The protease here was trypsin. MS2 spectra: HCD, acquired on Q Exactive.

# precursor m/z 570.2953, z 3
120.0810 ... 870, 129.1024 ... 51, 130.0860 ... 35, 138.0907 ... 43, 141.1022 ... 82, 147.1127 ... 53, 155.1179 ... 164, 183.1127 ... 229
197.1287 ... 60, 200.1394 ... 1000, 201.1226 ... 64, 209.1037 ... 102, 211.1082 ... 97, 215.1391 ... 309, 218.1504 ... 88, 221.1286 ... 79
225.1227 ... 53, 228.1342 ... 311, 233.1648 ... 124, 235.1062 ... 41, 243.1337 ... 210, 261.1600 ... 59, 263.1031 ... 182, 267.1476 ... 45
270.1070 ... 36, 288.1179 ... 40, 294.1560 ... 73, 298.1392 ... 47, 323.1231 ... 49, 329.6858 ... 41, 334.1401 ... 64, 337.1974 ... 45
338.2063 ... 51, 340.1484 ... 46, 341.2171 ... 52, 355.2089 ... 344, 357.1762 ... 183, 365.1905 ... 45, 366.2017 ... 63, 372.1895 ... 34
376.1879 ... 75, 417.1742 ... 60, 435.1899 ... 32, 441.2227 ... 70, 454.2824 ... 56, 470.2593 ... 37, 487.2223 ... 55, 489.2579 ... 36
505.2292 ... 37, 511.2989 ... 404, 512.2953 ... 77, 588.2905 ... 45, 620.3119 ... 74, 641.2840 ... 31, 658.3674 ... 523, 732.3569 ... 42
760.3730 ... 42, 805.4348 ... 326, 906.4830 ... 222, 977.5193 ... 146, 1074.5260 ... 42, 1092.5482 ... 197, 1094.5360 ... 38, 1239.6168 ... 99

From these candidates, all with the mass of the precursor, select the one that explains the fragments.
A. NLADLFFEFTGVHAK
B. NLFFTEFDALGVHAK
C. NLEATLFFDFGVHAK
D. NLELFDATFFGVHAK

The answer is D, NLELFDATFFGVHAK.

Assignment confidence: confident, 99%
Peak annotations: 120.08 (immonium F), 129.10 (y1-H2O), 130.09 (y1-NH3), 147.11 (y1), 200.14 (a2), 201.12 (y2-NH3), 209.10 (internal HA), 211.11 (b2-NH3), 215.14 (internal LE-CO), 218.15 (y2), 225.12 (internal LE-H2O), 228.13 (b2), 233.16 (internal LF-CO), 235.11 (internal FD-CO), 243.13 (internal LE), 261.16 (internal LF), 263.10 (internal FD), 270.11 (internal DAT-H2O), 288.12 (internal DAT), 294.16 (internal GVH), 329.69 (y6++), 334.14 (internal FDA), 337.20 (y3-H2O), 340.15 (b3-NH3), 355.21 (y3), 357.18 (b3), 365.19 (internal GVHA), 376.19 (internal LFD), 435.19 (internal FDAT), 441.22 (internal FGVH), 470.26 (b4), 505.23 (internal ELFD), 511.30 (y5), 620.31 (y11++), 658.37 (y6), 732.36 (b6), 805.43 (y7), 906.48 (y8), 977.52 (y9), 1092.55 (y10), 1239.62 (y11)